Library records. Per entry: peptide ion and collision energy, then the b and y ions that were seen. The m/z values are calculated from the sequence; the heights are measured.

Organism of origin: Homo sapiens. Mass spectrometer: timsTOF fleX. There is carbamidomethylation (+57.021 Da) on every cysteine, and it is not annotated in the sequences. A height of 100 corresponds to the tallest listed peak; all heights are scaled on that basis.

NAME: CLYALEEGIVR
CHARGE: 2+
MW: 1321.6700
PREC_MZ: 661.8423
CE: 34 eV
| m/z (Th) | Relative intensity [%] | Ion |
| ---: | ---: | ---: |
| 508.222 | 61 | b4+ |
| 815.462 | 13 | y7+ |
| 886.499 | 10 | y8+ |
| 936.413 | 19 | b8+ |
| 1049.563 | 100 | y9+ |

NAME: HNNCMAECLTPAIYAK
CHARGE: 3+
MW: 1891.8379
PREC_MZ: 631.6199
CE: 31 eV
| m/z (Th) | Relative intensity [%] | Ion |
| ---: | ---: | ---: |
| 756.823 | 100 | b13++ |
| 763.435 | 55 | y7+ |
| 857.303 | 12 | b7+ |
| 876.519 | 62 | y8+ |
| 1017.334 | 27 | b8+ |
| 1036.550 | 38 | y9+ |

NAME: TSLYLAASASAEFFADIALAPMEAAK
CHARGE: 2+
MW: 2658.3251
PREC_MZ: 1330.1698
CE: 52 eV
| m/z (Th) | Relative intensity [%] | Ion |
| ---: | ---: | ---: |
| 830.444 | 40 | y8+ |
| 878.462 | 82 | b9+ |
| 901.481 | 100 | y9+ |
| 965.494 | 34 | b10+ |
| 1014.565 | 62 | y10+ |
| 1036.531 | 32 | b11+ |
| 1129.592 | 42 | y11+ |

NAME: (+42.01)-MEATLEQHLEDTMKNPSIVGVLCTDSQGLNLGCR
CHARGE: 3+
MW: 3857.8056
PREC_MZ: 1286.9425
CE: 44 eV
| m/z (Th) | Relative intensity [%] | Ion |
| ---: | ---: | ---: |
| 982.430 | 45 | b8+ |
| 1004.494 | 77 | y9+ |
| 1080.530 | 85 | y20++ |
| 1095.514 | 40 | b9+ |
| 1105.527 | 100 | b19++ |
| 1119.521 | 24 | y10+ |

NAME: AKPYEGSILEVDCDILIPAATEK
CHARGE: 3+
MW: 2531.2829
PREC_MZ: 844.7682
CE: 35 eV
| m/z (Th) | Relative intensity [%] | Ion |
| ---: | ---: | ---: |
| 842.498 | 15 | y8+ |
| 846.436 | 61 | b8+ |
| 902.445 | 59 | b16++ |
| 955.582 | 36 | y9+ |
| 958.987 | 71 | b17++ |
| 959.520 | 76 | b9+ |
| 1007.514 | 37 | b18++ |
| 1043.032 | 100 | b19++ |
| 1070.609 | 29 | y10+ |
| 1088.562 | 65 | b10+ |

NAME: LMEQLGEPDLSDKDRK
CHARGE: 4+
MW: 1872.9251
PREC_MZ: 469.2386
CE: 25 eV
| m/z (Th) | Relative intensity [%] | Ion |
| ---: | ---: | ---: |
| 748.395 | 83 | y6+ |
| 801.381 | 38 | b7+ |
| 861.479 | 24 | y7+ |
| 976.506 | 71 | y8+ |
| 1073.559 | 100 | y9+ |

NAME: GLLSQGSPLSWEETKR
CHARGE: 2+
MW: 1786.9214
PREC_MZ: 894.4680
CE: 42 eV
| m/z (Th) | Relative intensity [%] | Ion |
| ---: | ---: | ---: |
| 662.347 | 67 | y5+ |
| 935.458 | 50 | y7+ |
| 940.510 | 100 | b10+ |
| 1048.542 | 88 | y8+ |
| 1126.589 | 40 | b11+ |
| 1145.595 | 90 | y9+ |

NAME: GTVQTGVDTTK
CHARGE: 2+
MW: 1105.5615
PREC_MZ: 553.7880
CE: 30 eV
| m/z (Th) | Relative intensity [%] | Ion |
| ---: | ---: | ---: |
| 721.373 | 3 | y7+ |
| 758.368 | 7 | b8+ |
| 849.431 | 3 | y8+ |
| 859.416 | 3 | b9+ |
| 948.500 | 100 | y9+ |
| 960.463 | 7 | b10+ |

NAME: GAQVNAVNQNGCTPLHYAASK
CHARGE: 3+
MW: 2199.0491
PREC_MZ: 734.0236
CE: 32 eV
| m/z (Th) | Relative intensity [%] | Ion |
| ---: | ---: | ---: |
| 780.865 | 50 | y14++ |
| 830.399 | 68 | y15++ |
| 831.394 | 66 | b16++ |
| 865.918 | 55 | y16++ |
| 886.478 | 49 | y8+ |
| 922.939 | 68 | y17++ |
| 972.473 | 100 | y18++ |
| 1036.503 | 39 | y19++ |
| 1147.556 | 29 | y10+ |